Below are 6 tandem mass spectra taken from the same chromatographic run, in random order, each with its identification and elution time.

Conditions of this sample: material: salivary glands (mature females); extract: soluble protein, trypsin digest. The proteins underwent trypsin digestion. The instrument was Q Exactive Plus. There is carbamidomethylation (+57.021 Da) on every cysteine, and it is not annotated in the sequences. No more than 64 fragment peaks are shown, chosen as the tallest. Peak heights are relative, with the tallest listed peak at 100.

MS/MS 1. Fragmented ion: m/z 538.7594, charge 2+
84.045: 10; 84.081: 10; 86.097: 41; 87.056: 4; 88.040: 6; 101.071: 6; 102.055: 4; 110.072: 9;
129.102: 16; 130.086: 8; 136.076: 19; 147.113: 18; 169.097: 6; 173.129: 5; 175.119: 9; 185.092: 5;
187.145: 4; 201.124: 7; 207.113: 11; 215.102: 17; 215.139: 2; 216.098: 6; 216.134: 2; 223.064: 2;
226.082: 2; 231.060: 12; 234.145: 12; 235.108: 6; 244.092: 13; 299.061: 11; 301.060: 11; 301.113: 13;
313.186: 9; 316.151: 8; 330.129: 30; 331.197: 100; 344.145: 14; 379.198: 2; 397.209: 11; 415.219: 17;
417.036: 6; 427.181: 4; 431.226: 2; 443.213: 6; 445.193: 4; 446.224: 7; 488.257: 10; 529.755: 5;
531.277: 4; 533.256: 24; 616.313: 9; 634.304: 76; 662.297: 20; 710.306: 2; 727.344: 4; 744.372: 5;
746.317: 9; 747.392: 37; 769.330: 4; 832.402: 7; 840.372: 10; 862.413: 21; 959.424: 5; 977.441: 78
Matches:
* VN[Deamidated]DITSDPSK - 99%
Peak annotations: 84.081 is imm(K-NH3), 86.097 is imm(L/I), 88.040 is imm(D), 129.102 is y1-H2O, 130.086 is y1-NH3, 147.113 is y1, 185.092 is int(PS), 187.145 is int(IT-CO), 215.102 is b2, 215.139 is int(IT), 216.134 is y2-H2O, 231.060 is int(N[Deamidated]D), 234.145 is y2, 313.186 is y3-H2O, 330.129 is b3, 331.197 is y3, 344.145 is int(N[Deamidated]DI), 415.219 is a4, 443.213 is b4, 445.193 is int(N[Deamidated]DIT), 446.224 is y4, 529.755 is parent-H2O++, 533.256 is y5, 634.304 is y6, 746.317 is b7, 747.392 is y7, 862.413 is y8, 959.424 is y9-H2O, 977.441 is y9
Recorded at 13.8 min

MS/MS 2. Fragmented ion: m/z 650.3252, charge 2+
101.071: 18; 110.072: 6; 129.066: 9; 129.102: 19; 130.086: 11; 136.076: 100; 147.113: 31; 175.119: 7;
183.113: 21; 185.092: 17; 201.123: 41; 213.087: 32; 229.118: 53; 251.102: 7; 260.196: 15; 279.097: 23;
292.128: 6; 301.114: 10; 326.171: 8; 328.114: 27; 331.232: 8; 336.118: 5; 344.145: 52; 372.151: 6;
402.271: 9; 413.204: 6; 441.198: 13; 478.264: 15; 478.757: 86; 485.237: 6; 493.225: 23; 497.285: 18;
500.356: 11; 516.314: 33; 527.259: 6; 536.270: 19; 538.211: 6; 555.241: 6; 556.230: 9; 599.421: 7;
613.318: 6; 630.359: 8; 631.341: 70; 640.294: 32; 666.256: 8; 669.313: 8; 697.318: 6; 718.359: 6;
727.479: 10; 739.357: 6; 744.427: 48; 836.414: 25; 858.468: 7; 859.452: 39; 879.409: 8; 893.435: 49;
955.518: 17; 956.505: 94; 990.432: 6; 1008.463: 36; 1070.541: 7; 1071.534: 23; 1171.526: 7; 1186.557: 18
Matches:
* LDDPDLN[Deamidated]NAALK - 95%
Peak annotations: 129.102 is y1-H2O, 130.086 is y1-NH3, 147.113 is y1, 185.092 is int(DP-CO), 201.123 is a2, 213.087 is int(DP), 229.118 is b2, 260.196 is y2, 301.114 is int(N[Deamidated]NA), 326.171 is int(PDL), 328.114 is int(DDP), 331.232 is y3, 344.145 is b3, 372.151 is int(N[Deamidated]NAA), 402.271 is y4, 413.204 is a4, 441.198 is b4, 478.757 is y9++, 516.314 is y5, 527.259 is y10-H2O++, 536.270 is y10++, 538.211 is b5-H2O, 555.241 is int(PDLN[Deamidated]N), 556.230 is b5, 631.341 is y6, 669.313 is b6, 744.427 is y7, 859.452 is y8, 956.505 is y9, 1071.534 is y10, 1186.557 is y11
Recorded at 25.5 min

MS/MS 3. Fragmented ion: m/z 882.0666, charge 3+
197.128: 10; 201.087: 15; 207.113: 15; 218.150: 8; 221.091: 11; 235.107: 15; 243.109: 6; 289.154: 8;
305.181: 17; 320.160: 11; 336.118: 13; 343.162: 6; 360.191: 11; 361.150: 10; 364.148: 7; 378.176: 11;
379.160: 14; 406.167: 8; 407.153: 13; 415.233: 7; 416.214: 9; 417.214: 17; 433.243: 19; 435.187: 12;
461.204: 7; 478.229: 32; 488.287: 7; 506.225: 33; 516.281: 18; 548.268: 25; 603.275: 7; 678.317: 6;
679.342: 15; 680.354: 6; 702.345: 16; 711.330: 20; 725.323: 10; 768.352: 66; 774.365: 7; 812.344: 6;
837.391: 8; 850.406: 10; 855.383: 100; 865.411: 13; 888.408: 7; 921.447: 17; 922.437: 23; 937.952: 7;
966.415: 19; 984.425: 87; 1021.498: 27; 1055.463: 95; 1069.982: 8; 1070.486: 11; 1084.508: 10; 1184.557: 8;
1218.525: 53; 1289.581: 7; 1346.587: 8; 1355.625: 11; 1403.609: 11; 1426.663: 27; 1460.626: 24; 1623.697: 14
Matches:
* SGYPGYYPSVIGGGAYAESGYDQSAK - 99%
Peak annotations: 201.087 is int(AE), 207.113 is int(AY-CO), 218.150 is y2, 221.091 is int(GY), 235.107 is int(AY), 243.109 is int(GGGA), 305.181 is y3, 336.118 is int(GYD), 364.148 is int(YAE), 407.153 is int(YDQ), 415.233 is y4-H2O, 416.214 is y4-NH3, 433.243 is y4, 435.187 is int(AYAE), 548.268 is y5, 711.330 is y6, 768.352 is y7, 855.383 is y8, 966.415 is y9-H2O, 984.425 is y9, 1055.463 is y10, 1184.557 is b11, 1218.525 is y11, 1346.587 is y13, 1355.625 is b14, 1403.609 is y14, 1426.663 is b15, 1460.626 is y15
Recorded at 36.3 min

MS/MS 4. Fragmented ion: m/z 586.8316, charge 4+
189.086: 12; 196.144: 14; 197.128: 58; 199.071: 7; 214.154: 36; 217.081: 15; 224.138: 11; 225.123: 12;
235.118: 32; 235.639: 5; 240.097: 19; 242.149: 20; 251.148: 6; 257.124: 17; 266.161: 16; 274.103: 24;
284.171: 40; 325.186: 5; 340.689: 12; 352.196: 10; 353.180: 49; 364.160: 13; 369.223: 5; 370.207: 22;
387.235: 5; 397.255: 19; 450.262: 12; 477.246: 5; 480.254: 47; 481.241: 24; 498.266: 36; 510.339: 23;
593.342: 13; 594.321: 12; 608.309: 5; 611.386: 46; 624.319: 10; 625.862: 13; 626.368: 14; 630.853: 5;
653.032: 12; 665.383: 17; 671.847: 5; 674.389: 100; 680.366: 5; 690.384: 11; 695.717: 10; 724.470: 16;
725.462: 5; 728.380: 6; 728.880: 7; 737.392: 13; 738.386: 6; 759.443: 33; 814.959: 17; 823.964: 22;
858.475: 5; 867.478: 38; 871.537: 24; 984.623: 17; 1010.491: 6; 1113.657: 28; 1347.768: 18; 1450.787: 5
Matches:
* QIQQLSQ[Deamidated]GLPHELFLTLLHK - 99%
Peak annotations: 189.086 is int(SQ[Deamidated]-CO), 199.071 is int(SQ[Deamidated]-H2O), 214.154 is a2, 217.081 is int(SQ[Deamidated]), 224.138 is b2-H2O, 225.123 is b2-NH3, 235.118 is int(PH), 242.149 is b2, 251.148 is int(LH), 257.124 is int(QQ), 266.161 is y2-H2O, 274.103 is int(SQ[Deamidated]G), 284.171 is y2, 352.196 is b3-H2O, 353.180 is b3-NH3, 364.160 is int(PHE), 370.207 is b3, 397.255 is y3, 477.246 is int(LPHE), 480.254 is b4-H2O, 481.241 is b4-NH3, 498.266 is b4, 510.339 is y4, 593.342 is b5-H2O, 594.321 is b5-NH3, 611.386 is y5, 625.862 is y10++, 626.368 is y10++ isotope, 665.383 is y11-H2O++, 671.847 is b12-H2O++, 674.389 is y11++, 680.366 is b6-H2O, 724.470 is y6, 728.380 is b13-H2O++, 728.880 is b13-NH3++, 737.392 is b13++, 759.443 is y13++, 814.959 is y14-H2O++, 823.964 is y14++, 871.537 is y7, 984.623 is y8, 1113.657 is y9, 1347.768 is y11
Recorded at 54.4 min

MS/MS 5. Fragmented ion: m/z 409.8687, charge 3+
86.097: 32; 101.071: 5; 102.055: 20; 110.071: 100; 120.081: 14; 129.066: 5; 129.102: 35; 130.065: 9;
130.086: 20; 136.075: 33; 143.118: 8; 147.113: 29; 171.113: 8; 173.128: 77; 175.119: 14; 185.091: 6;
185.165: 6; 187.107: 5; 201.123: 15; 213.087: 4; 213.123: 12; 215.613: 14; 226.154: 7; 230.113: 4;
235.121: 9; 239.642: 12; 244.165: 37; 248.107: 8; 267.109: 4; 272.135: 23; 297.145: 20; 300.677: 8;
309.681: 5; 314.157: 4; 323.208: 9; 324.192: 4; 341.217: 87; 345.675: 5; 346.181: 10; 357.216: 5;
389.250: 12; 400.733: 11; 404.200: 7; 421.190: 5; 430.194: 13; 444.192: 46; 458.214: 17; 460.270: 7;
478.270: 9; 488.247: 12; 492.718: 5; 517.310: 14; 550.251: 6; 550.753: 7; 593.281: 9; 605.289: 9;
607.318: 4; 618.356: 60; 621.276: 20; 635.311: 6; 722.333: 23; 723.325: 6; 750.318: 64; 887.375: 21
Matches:
* RN[Deamidated]WYEHPPK - 99%
Peak annotations: 102.055 is imm(E), 110.071 is imm(H), 129.102 is y1-H2O, 130.086 is y1-NH3, 136.075 is imm(Y), 147.113 is y1, 171.113 is y3++, 226.154 is y2-H2O, 239.642 is y4++, 244.165 is y2, 267.109 is int(EH), 272.135 is b2, 323.208 is y3-H2O, 324.192 is y3-NH3, 341.217 is y3, 444.192 is b6++, 458.214 is b3, 492.718 is b7++, 593.281 is a4, 607.318 is y5, 621.276 is b4, 750.318 is b5, 887.375 is b6
Recorded at 16.7 min

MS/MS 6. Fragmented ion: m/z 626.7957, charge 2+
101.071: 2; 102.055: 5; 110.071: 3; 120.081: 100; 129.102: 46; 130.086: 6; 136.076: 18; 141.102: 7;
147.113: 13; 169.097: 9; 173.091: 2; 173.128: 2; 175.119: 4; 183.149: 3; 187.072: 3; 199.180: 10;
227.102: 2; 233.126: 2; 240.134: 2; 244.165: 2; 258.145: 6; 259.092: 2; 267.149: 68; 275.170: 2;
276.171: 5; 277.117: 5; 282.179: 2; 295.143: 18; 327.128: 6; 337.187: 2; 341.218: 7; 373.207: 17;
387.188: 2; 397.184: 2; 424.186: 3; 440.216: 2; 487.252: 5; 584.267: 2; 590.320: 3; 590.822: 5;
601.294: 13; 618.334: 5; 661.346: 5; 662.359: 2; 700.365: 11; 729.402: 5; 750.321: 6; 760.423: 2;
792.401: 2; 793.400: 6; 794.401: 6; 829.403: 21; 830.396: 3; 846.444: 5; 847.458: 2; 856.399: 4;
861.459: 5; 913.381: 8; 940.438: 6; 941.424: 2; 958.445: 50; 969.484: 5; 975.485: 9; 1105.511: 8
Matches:
* FFQ[Deamidated]EVNNPEK - 99%
Peak annotations: 102.055 is imm(E), 120.081 is imm(F), 129.102 is y1-H2O, 130.086 is y1-NH3, 147.113 is y1, 227.102 is int(PE), 258.145 is y2-H2O, 259.092 is int(Q[Deamidated]E), 267.149 is a2, 277.117 is int(FQ[Deamidated]), 295.143 is b2, 373.207 is y3, 424.186 is b3, 487.252 is y4, 584.267 is y5-NH3, 601.294 is y5, 700.365 is y6, 829.403 is y7, 940.438 is y8-H2O, 941.424 is y8-NH3, 958.445 is y8, 1105.511 is y9
Recorded at 24.3 min